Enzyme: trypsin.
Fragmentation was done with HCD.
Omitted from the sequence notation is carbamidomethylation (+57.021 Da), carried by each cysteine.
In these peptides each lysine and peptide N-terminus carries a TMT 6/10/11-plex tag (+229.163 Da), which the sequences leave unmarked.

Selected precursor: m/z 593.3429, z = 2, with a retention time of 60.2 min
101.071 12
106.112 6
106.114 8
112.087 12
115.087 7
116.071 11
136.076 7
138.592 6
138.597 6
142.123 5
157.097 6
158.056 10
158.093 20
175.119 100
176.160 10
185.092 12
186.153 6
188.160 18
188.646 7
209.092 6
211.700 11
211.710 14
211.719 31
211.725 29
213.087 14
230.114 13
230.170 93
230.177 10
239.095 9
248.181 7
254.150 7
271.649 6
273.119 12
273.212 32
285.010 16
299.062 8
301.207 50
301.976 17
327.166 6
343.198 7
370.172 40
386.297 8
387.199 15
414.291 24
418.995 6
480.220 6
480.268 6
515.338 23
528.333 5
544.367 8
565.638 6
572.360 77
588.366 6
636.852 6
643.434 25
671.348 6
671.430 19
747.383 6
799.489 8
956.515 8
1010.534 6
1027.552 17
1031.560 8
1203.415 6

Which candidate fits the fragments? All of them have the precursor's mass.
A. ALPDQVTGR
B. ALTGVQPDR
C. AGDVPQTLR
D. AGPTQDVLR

Choice B, ALTGVQPDR. Matched b and y fragment ions: 3 for A, 9 for B, 2 for C and 2 for D.

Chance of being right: 0.99
Fragment ions: 101.071 [Imm-Q], 112.087 [Imm-R-NH3], 157.097 [GV internal], 158.093 [y1-NH3], 175.119 [y1], 185.092 [PD-CO internal], 213.087 [PD internal], 230.170 [whole tag], 273.119 [y2-NH3], 273.212 [a1], 301.207 [b1], 370.172 [y3-NH3], 386.297 [a2], 387.199 [y3], 414.291 [b2], 515.338 [b3], 544.367 [a4], 572.360 [b4], 643.434 [a5], 671.348 [y6], 671.430 [b5], 799.489 [b6]